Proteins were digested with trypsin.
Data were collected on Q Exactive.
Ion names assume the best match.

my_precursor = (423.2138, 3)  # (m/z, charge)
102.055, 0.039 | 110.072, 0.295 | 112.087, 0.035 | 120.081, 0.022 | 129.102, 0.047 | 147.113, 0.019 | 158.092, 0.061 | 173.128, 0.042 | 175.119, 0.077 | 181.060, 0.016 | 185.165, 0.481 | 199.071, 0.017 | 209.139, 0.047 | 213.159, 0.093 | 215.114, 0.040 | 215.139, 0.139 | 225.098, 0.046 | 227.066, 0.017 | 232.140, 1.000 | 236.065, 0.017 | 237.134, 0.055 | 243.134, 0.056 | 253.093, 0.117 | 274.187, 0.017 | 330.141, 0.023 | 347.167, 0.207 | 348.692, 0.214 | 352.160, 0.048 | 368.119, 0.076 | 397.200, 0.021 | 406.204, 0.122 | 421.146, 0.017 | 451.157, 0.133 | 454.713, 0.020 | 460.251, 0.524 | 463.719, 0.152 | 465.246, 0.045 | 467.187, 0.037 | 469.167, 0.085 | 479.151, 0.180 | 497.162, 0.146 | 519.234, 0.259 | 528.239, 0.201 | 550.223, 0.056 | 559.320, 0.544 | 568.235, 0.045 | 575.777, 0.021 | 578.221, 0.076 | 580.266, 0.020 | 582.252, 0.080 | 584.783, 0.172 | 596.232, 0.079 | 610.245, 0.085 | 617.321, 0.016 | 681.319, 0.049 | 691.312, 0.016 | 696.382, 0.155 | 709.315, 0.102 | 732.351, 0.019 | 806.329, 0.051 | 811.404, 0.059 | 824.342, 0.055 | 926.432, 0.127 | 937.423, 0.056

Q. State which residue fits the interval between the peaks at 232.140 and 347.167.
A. The observed gap, 115.027, agrees with the residue mass of aspartate (D), 115.027.

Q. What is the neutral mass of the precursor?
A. M = (m/z − 1.00728) × 3 = 1266.620 Da.

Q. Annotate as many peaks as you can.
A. y1 175.119, y2 232.140, y3 347.167, y4 460.251, y5 559.320, y6 696.382, y6++ 348.692, y7 811.404, y7++ 406.204, y8 926.432, y8++ 463.719, y9++ 528.239, y10++ 584.783, b2 213.159, b6 709.315, y1-NH3 158.092, y2-NH3 215.114, y3-NH3 330.141, y7-H2O++ 397.200, y8-H2O++ 454.713, y9-H2O++ 519.234, y10-H2O++ 575.777, a2 185.165, a6 681.319, int. HV-CO 209.139, int. LE-CO 215.139, int. DH-CO 225.098, int. HV 237.134, int. LE 243.134, int. DH 253.093, int. DHV 352.160, int. DDH 368.119, int. DHVI 465.246, int. DDHV 467.187, int. EDDH 497.162, imm E 102.055, imm H 110.072, imm R-NH3 112.087

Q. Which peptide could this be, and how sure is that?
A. VLEDDHVIDGR, probability 0.99